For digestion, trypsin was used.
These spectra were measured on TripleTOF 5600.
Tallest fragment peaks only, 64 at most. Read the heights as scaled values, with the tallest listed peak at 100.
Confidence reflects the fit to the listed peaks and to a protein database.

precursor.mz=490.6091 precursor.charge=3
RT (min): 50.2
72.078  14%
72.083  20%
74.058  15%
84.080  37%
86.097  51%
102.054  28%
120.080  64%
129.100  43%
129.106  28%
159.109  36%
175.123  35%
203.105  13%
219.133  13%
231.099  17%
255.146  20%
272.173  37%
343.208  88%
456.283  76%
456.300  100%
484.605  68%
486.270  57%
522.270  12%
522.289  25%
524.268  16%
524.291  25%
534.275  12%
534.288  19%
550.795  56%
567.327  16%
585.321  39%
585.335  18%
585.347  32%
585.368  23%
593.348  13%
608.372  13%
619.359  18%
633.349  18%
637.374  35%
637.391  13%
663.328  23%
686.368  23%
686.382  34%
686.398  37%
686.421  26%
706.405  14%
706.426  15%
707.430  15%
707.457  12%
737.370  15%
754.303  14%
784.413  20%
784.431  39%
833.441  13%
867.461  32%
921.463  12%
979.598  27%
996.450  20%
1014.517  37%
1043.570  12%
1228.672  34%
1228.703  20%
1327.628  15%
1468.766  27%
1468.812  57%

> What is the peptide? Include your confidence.
  SVVHTLFTEIAPR | very strong, 99%

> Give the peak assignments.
{"V immonium": 72.083, "L/I immonium": 86.097, "E immonium": 102.054, "F immonium": 120.080, "y2-NH3": 255.146, "y2": 272.173, "y3": 343.208, "y4": 456.300, "precursor-H2O+++": 484.605, "b5": 524.291, "y5-H2O": 567.327, "y5": 585.335, "b6-H2O": 619.359, "y11-H2O++": 633.349, "b6": 637.374, "y6": 686.382, "b7": 784.431, "y7": 833.441, "b8-H2O": 867.461, "b9": 1014.517}